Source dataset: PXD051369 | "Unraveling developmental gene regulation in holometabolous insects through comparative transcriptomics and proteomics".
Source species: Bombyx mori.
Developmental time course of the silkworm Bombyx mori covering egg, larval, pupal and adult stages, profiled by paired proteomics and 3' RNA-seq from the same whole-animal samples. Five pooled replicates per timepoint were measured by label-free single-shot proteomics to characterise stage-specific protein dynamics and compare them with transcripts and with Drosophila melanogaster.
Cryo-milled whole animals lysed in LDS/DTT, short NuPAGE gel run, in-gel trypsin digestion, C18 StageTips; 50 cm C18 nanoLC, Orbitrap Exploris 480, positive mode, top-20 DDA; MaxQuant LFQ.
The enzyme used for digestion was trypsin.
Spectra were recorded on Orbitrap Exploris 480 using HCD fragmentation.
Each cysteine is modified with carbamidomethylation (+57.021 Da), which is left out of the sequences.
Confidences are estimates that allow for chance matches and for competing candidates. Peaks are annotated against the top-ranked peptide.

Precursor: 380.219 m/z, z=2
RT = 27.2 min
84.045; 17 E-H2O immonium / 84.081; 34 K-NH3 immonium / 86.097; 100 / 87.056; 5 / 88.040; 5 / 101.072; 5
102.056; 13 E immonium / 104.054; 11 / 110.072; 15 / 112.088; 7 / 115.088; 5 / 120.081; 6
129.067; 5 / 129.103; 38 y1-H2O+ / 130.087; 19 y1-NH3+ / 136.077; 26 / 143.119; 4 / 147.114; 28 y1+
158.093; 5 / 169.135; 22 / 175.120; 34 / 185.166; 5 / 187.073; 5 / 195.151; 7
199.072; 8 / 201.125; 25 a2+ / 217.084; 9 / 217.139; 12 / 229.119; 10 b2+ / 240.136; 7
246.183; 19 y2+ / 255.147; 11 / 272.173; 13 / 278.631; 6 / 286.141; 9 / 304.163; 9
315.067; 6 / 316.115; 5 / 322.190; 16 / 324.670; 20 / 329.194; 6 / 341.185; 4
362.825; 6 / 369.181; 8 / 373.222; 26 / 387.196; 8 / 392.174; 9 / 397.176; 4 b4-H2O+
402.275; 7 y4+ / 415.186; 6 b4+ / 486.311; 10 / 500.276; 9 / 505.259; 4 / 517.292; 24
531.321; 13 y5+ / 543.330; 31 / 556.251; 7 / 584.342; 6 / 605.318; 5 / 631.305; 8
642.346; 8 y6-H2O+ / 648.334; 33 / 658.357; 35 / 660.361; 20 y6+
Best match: VEEGVVK (almost certain)
Modified residues: none | Molecular formula: C33H58N8O12 | Calculated mass: 758.4174 Da | Share of listed intensity explained: 29% | Bonds covered: 6 of 6 | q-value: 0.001 | Protein: 3DE-3beta-reductase (101735876, A0A1B2G267) | Protein's organism: Bombyx mori | Observed mass: 758.423 Da | Order not shown by the fragments: none